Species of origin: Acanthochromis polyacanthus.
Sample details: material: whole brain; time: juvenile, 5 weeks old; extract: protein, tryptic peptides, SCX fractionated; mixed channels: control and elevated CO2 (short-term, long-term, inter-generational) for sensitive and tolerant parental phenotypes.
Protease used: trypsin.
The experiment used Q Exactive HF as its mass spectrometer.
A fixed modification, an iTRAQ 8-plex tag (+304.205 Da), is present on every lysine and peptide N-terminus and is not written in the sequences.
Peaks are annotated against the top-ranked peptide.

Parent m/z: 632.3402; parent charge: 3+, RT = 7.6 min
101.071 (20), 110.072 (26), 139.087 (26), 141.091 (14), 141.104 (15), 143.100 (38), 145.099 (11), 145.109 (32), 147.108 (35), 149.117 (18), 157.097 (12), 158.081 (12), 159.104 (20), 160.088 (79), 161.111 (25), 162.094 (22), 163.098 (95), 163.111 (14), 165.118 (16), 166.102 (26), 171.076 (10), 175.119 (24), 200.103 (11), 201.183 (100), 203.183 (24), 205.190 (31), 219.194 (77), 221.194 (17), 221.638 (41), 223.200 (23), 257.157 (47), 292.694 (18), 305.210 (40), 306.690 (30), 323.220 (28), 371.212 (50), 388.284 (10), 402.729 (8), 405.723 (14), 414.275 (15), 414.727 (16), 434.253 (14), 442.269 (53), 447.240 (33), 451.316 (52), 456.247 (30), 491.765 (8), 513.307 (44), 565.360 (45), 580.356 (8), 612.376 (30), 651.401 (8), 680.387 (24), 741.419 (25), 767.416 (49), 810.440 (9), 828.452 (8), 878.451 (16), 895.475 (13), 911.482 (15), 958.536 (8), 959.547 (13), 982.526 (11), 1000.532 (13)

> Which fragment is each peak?
y1 = 451.316 | y2 = 565.360 | y3 = 680.387 | y4 = 767.416 | y5 = 895.475 | b1 = 442.269 | b1++ = 221.638 | b2 = 513.307 | b2++ = 257.157 | b3 = 612.376 | b3++ = 306.690 | b4 = 741.419 | b4++ = 371.212 | b5 = 828.452 | b5++ = 414.727 | b7 = 1000.532 | y5-NH3 = 878.451 | b5-H2O = 810.440 | b5-H2O++ = 405.723 | b6-H2O = 911.482 | b6-H2O++ = 456.247 | b7-H2O = 982.526 | b7-H2O++ = 491.765 | a1 = 414.275 | Imm-Q = 101.071 | Imm-H = 110.072 | tag ion = 305.210

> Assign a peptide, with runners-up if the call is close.
HAVESTAQSDNK, high

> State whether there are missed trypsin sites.
None present.

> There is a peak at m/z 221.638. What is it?
m/z 221.638 = b1++; the first residue (H), charge 2+.

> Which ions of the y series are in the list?
y1, y2, y3, y4 and y5.